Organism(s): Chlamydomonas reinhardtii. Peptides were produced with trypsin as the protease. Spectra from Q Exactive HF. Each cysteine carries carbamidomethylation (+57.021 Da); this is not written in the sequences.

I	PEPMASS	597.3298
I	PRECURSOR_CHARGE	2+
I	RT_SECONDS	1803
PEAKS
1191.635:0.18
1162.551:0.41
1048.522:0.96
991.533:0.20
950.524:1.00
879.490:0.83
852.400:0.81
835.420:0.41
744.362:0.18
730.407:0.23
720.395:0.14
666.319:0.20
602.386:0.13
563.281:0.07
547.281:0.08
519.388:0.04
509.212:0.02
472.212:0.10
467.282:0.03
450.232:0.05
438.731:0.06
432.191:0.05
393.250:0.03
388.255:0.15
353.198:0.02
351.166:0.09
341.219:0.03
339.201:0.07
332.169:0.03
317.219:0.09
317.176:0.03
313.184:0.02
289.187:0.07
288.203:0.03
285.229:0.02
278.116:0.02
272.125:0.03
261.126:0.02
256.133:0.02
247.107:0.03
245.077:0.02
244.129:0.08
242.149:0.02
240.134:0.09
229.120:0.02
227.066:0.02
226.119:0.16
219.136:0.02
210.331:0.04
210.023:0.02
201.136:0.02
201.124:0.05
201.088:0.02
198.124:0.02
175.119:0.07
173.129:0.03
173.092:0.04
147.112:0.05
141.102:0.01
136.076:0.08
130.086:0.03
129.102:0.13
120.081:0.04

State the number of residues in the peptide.
It has 13 residues.

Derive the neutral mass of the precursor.
Mass (neutral) 1192.645 Da, computed as (m/z − 1.00728) × 2.

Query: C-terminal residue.
Lysine, i.e. K.

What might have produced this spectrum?
GSVAGGYTIAGLK
Match probability: 99%
Other possibilities: none

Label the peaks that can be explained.
129.102 → y1-H2O
130.086 → y1-NH3
136.076 → Imm-Y
147.112 → y1
226.119 → b3-H2O
242.149 → internal IAG
244.129 → b3
278.116 → internal GGY
317.219 → y3
388.255 → y4
602.386 → y6
879.490 → y9
950.524 → y10